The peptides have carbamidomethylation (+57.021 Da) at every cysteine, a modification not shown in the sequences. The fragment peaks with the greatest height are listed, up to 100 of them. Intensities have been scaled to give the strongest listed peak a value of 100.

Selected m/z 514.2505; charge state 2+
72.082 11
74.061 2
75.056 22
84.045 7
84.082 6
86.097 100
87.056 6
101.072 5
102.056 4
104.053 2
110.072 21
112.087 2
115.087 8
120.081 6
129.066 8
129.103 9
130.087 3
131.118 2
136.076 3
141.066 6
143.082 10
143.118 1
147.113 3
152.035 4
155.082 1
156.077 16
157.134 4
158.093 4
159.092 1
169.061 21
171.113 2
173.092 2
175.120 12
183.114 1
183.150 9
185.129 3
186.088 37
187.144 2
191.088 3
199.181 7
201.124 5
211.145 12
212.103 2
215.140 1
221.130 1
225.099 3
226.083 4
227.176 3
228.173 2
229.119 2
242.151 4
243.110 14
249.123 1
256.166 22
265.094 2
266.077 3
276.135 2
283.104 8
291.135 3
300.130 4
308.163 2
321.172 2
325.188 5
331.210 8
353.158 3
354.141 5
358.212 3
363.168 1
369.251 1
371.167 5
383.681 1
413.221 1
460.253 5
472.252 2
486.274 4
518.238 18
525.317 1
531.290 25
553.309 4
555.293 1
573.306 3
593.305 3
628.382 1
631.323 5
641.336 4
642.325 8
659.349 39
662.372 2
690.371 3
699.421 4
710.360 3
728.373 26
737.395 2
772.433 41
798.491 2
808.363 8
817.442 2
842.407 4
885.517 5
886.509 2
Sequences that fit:
* GQNPLFQSH 0.99
Monoisotopic mass: 1026.4883 Da
Share of listed intensity explained: 49%
Bond coverage: 7 of 8
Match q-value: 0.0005
Source protein: Fructose-bisphosphate aldolase (fba2, A0ABY3Z4Z8)
Location: 120-128
Taxon: Streptomyces rimosus
Measured neutral mass: 1026.486 Da
Stretches of unproven order: G1-Q2
Marked peaks: 84.045: immonium Q-NH3; 86.097: immonium L/I; 87.056: immonium N; 101.072: immonium Q; 110.072: immonium H; 120.081: immonium F; 156.077: y(1); 158.093: a(2); 169.061: b(2)-NH3; 183.150: int(PL-CO); 186.088: b(2); 211.145: int(PL); 212.103: int(NP); 225.099: y(2)-H2O; 243.110: y(2); 276.135: int(FQ); 283.104: b(3)-NH3; 300.130: b(3); 325.188: int(NPL); 353.158: y(3)-H2O; 354.141: y(3)-NH3; 358.212: int(PLF); 363.168: int(FQS); 371.167: y(3); 486.274: int(PLFQ); 518.238: y(4); 573.306: int(PLFQS); 631.323: y(5); 710.360: y(6)-H2O; 728.373: y(6)

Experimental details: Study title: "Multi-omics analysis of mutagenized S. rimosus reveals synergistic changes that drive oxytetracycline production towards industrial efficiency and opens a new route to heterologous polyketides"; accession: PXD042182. In terms of species, the sample is from Streptomyces rimosus subsp. rimosus. Multi-omics comparison of wild-type Streptomyces rimosus with a classical-mutagenesis oxytetracycline hyperproducer, and a derivative in which the oxytetracycline cluster was deleted, grown in mannitol minimal medium. Label-free proteomes were taken during the oxytetracycline production phase (24 h) in biological triplicates. The runs here are MaxQuant peak-list partitions that each contain spectra from all samples. Conditions of this sample: material: cells. Peptides were produced with trypsin as the protease. Note that the instrument was Q Exactive HF. These are deconvoluted peaks, so an ion of higher charge, the precursor included, can appear at its 1+ m/z.